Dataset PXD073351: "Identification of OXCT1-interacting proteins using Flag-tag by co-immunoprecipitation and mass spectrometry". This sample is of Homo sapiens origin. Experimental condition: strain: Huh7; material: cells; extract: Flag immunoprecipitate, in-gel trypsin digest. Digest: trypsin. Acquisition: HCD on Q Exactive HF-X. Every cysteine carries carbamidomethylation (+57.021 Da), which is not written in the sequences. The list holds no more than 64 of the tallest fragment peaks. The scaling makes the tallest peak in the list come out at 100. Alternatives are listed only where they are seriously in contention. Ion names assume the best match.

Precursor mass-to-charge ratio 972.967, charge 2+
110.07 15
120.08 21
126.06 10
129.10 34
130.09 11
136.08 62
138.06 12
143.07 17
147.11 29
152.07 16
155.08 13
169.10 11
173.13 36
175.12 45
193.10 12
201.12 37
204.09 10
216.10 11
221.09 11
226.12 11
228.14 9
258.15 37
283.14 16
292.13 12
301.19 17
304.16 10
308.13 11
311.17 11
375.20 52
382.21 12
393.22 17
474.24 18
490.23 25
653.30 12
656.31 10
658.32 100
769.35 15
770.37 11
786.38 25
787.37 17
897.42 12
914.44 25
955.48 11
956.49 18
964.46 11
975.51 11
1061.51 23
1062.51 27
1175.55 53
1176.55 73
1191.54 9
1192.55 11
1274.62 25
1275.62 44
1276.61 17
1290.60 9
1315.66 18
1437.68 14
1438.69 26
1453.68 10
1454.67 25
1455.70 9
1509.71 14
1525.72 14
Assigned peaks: -
Peptide call: none found
Observed mass: 1943.919 Da